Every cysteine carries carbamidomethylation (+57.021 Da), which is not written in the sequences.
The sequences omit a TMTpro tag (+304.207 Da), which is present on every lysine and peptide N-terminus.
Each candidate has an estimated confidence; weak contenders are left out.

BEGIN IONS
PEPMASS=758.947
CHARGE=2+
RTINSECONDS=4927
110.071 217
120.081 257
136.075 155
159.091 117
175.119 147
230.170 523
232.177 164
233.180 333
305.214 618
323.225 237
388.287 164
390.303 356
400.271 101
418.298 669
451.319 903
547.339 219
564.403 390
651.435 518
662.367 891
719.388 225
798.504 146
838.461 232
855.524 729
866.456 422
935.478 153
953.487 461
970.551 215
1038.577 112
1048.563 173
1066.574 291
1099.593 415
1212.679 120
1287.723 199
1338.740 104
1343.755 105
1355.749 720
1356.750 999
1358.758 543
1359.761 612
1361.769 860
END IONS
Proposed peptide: IEDGFSLK
Confidence: high
Runners-up: nothing close
Molecular formula: C57[13C]14H115N11[15N]4O20
Theoretical neutral mass: 1515.8794 Da
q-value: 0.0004
Protein match: Antithrombin-III (SERPINC1, P01008)
Residues whose order the peaks leave open: none
Fragment matches: 451.319 is y1+; 662.367 is b3+; 855.524 is y5+; 418.298 is b1+; 305.214 is intact tag; 651.435 is y3+; 953.487 is b6+; 866.456 is b5+; 1099.593 is y7+; 564.403 is y2+; 390.303 is a1+; 1066.574 is b7+; 120.081 is imm. F; 838.461 is a5+; 719.388 is b4+; 547.339 is b2+; 970.551 is y6+; 1048.563 is b7-H2O+; 935.478 is b6-H2O+; 798.504 is y4+; 1038.577 is a7+

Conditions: Species of origin: Homo sapiens. The sample was digested using trypsin. Instrument and fragmentation method: Orbitrap Exploris 480, HCD.